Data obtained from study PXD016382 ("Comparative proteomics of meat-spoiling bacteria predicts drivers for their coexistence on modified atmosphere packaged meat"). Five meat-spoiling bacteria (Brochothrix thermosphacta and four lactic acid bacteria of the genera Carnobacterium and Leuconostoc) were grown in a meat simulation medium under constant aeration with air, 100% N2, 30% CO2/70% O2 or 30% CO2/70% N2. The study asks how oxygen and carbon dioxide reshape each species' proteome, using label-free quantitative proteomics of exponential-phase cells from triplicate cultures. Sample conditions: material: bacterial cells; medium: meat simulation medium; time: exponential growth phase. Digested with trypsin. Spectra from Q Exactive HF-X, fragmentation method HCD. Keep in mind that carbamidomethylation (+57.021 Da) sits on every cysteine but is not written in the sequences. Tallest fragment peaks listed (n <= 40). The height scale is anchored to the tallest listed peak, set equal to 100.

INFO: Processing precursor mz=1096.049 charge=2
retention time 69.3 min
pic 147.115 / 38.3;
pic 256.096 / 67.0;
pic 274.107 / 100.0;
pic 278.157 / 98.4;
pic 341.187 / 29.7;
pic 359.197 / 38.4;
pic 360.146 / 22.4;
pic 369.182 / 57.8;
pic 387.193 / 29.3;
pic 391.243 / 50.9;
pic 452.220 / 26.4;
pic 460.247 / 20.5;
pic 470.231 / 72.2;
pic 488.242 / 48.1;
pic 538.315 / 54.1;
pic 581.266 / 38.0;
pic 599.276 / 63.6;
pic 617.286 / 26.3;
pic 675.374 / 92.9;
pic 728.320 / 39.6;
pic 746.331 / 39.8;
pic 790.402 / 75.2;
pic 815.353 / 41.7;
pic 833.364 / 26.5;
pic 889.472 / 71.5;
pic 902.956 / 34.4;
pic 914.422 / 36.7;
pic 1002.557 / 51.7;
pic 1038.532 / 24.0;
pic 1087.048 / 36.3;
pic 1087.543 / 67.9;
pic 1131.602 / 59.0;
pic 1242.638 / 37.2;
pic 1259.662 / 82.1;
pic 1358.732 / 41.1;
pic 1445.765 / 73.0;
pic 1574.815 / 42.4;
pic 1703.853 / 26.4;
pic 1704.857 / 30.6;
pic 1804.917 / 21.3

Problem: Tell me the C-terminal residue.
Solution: Lysine, i.e. K.

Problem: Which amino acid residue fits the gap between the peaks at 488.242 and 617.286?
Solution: The difference is 129.044, which corresponds to glutamate (E), residue mass 129.043.

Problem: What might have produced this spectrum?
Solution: N[Deamidated]GTLTEESVQEIVDHFIMK
Est. probability: 0.99

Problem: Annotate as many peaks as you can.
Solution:
147.115 → y1+
256.096 → b3-H2O+
274.107 → b3+
278.157 → y2+
359.197 → a4+
360.146 → int TEE
369.182 → b4-H2O+
387.193 → b4+
391.243 → y3+
460.247 → a5+
470.231 → b5-H2O+
488.242 → b5+
538.315 → y4+
599.276 → b6-H2O+
617.286 → b6+
675.374 → y5+
728.320 → b7-H2O+
746.331 → b7+
790.402 → y6+
815.353 → b8-H2O+
833.364 → b8+
889.472 → y7+
902.956 → y15++
914.422 → b9-H2O+
1002.557 → y8+
1038.532 → y18++
1087.048 → precursor-H2O++
1087.543 → precursor-NH3++
1131.602 → y9+
1242.638 → y10-NH3+
1259.662 → y10+
1358.732 → y11+
1445.765 → y12+
1574.815 → y13+
1703.853 → y14+
1704.857 → y14+ 13C
1804.917 → y15+

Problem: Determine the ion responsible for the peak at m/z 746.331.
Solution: The peak at m/z 746.331 belongs to b7+, i.e. the first 7 residues (NGTLTEE), charge 1+.